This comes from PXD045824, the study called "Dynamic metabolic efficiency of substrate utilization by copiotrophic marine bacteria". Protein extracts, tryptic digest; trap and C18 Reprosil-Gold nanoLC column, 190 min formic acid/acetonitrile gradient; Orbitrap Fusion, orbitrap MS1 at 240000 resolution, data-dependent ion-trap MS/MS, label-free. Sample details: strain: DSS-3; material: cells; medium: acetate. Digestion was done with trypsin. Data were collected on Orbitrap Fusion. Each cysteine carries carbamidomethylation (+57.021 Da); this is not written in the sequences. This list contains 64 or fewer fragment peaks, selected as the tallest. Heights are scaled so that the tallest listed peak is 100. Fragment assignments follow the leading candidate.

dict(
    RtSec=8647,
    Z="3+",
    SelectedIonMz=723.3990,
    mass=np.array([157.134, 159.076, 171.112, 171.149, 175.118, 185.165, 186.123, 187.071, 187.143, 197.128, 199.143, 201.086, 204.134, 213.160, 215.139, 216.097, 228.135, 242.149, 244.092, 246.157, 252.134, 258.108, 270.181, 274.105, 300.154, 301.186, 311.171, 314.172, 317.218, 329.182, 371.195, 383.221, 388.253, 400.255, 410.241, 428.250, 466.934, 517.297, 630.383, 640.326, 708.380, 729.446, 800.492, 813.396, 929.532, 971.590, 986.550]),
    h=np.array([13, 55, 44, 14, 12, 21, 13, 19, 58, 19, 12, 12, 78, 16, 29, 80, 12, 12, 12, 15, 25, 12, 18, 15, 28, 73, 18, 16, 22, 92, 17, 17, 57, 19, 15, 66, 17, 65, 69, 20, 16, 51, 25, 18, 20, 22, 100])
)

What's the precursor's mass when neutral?
(m/z − 1.00728) × 3 = 2167.175 Da.

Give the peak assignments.
| m/z | ion |
|---|---|
| 204.134 | y2 +GK |
| 317.218 | y3 +I |
| 388.253 | y4 +A |
| 517.297 | y5 +E |
| 630.383 | y6 +L |
| 729.446 | y7 +V |
| 800.492 | y8 +A |
| 929.532 | y9 +E |
| 986.550 | y10 +G |
| 159.076 | b2 +SA |
| 216.097 | b3 +G |
| 329.182 | b4 +I |
| 428.250 | b5 +V |
| 186.123 | y2-18 |
| 311.171 | b4-18 |
| 410.241 | b5-18 |
| 301.186 | a4 |
| 400.255 | a5 |
| 171.112 | internal GI |
| 171.149 | internal VV-28 |
| 185.165 | internal IV-28 |
| 187.071 | internal AD |
| 187.143 | internal TL-28 |
| 197.128 | internal TL-18 |
| 199.143 | internal VV |
| 201.086 | internal EA |
| 213.160 | internal IV |
| 215.139 | internal TL |
| 242.149 | internal AGI |
| 258.108 | internal GEA |
| 270.181 | internal GIV |
| 274.105 | internal ADS |
| 300.154 | internal LGE |
| 314.172 | internal LEA |
| 371.195 | internal LGEA |

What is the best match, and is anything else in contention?
SAGIVVADSPATLGEAVLEAIGK (0.99)